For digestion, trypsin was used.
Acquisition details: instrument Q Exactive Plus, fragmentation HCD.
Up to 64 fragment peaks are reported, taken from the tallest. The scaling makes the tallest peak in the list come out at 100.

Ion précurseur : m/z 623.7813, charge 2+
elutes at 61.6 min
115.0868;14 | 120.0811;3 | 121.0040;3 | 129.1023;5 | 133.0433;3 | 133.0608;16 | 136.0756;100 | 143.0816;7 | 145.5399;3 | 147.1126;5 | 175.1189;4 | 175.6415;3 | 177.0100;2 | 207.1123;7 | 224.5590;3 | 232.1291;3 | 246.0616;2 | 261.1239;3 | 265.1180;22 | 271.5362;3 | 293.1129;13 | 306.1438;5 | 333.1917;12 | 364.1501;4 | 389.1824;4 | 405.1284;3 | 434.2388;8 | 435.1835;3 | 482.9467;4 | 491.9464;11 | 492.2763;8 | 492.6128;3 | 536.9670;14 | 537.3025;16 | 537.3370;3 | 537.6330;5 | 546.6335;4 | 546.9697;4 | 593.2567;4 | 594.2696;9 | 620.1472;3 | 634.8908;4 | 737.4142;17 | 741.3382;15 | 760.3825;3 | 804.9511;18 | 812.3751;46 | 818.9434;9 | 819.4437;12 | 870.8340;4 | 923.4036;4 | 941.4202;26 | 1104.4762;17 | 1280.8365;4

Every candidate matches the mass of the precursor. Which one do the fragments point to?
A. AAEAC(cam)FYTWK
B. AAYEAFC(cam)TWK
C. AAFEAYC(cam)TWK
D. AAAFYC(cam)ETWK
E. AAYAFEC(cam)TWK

(B)

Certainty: 0.99
Matched peaks: imm. Y (136.0756), y6 (812.3751), y7 (941.4202), internal-YE-CO (265.1180), y8 (1104.4762), y5 (741.3382), a2 (115.0868), internal-YE (293.1129), y2 (333.1917), y4 (594.2696), y3 (434.2388), b2 (143.0816), b3 (306.1438), y1 (147.1126), y1-H2O (129.1023), internal-AYE (364.1501), y7-H2O (923.4036), b4 (435.1835), imm. F (120.0811), imm. C(cam) (133.0433)